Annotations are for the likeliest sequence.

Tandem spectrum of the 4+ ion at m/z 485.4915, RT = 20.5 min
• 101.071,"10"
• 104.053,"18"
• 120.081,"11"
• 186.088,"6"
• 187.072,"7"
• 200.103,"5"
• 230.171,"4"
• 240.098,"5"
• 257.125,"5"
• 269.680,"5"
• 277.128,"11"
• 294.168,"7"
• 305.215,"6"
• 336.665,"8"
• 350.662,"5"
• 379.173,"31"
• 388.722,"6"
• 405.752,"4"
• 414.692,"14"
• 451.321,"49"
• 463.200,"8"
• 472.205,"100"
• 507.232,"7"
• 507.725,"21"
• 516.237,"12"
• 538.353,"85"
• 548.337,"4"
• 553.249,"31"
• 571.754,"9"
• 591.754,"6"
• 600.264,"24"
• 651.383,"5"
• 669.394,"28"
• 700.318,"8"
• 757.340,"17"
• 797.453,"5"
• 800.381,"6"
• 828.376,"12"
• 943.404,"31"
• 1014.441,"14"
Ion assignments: {"y(1)": 451.321, "y(2)": 538.353, "y(2) 2+": 269.680, "y(3)": 669.394, "y(5)": 797.453, "b(2)": 294.168, "b(5)": 553.249, "b(5) 2+": 277.128, "b(6)": 700.318, "b(6) 2+": 350.662, "b(7)": 757.340, "b(7) 2+": 379.173, "b(8)": 828.376, "b(8) 2+": 414.692, "b(9)": 943.404, "b(9) 2+": 472.205, "b(10)": 1014.441, "b(10) 2+": 507.725, "b(11) 2+": 571.754, "b(12) 2+": 600.264, "y(3)-H2O": 651.383, "b(9)-H2O 2+": 463.200, "b(12)-NH3 2+": 591.754, "a(8)": 800.381, "QG internal": 186.088, "AD internal": 187.072, "AQ internal": 200.103, "AQG internal": 257.125, "Q immonium": 101.071, "M immonium": 104.053, "F immonium": 120.081, "whole tag": 305.215}
Assignment: RHSGDFGADAQGAMSK(tmtpro)
Posterior probability: 0.99
Runners-up: -
Formula: C74[13C]7H128N24[15N]2O27S | Theoretical neutral mass: 1937.9338 Da | Precursor error: +1.6 ppm | Neutral mass: 1937.937 Da

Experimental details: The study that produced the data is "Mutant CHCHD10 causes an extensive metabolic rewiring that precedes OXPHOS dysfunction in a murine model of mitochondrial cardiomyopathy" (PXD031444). Species of origin: Mus musculus. Conditions of this sample: material: heart. Proteins were proteolysed with trypsin. Instrument = Orbitrap Fusion Lumos; fragmentation = HCD.